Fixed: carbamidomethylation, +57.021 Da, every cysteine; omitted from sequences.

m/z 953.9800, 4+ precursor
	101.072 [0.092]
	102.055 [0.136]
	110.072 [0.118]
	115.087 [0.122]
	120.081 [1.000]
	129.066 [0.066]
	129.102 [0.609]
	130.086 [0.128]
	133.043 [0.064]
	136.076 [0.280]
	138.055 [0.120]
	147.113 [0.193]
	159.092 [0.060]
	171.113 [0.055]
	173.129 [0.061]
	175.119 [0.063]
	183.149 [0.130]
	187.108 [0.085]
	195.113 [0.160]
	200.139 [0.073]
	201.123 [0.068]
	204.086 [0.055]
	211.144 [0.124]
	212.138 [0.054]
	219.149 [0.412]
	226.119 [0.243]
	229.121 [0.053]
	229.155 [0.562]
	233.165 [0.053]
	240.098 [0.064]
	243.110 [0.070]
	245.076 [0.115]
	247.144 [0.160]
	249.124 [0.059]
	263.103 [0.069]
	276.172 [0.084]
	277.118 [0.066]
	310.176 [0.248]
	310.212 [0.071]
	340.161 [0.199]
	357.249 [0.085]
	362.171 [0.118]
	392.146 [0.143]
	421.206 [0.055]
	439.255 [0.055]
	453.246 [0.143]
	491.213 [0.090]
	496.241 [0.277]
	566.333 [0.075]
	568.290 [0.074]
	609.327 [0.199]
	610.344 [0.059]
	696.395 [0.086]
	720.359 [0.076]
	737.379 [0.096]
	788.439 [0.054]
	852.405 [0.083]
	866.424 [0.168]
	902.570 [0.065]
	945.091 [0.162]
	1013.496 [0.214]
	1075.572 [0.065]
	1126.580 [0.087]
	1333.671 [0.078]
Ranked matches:
- KVFDEFKPLVEEPQN(+0.98)LIKQNCELFEQLGEYK (confidence 30%)
- KVFDEFKPLVEEPQNLIKQN(+0.98)CELFEQLGEYK (confidence 25%)
- KVFDEFKPLVEEPQ(+0.98)NLIKQNCELFEQLGEYK (confidence 15%)
- KVFDEFKPLVEEPQNLIKQ(+0.98)NCELFEQLGEYK (confidence 15%)
Source protein: Albumin (ALB, P02768); Location: 396-426; Taxon: Homo sapiens; Measured neutral mass: 3811.891 Da
Assigned peaks (best match):
101.07 Imm-Q
102.06 Imm-E
120.08 Imm-F
129.10 y1-H2O
130.09 y1-NH3
133.04 Imm-C(cam)
136.08 Imm-Y
147.11 y1
211.14 b2-NH3
310.18 y2
310.21 int(PLV)
362.17 int(VFD)
392.15 int(FDE)
421.21 y3-H2O
439.26 int(PLVE)
491.21 int(VFDE)
496.24 y4
609.33 y5
720.36 y6-NH3
737.38 y6
866.42 y7
1013.50 y8
1126.58 y9

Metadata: The sample material stems from Homo sapiens. The study maps proteome changes in primary human peripheral blood mononuclear cells upon inflammatory stimulation and subsequent dexamethasone treatment. This dataset holds the secreted proteins (supernatant) of untreated control cells from three donors, each measured twice. Recorded for this sample: material: peripheral blood mononuclear cell culture supernatant; treatment: untreated control; extract: secreted proteins; method: Q Exactive shotgun proteomics. Fragmentation was done with HCD.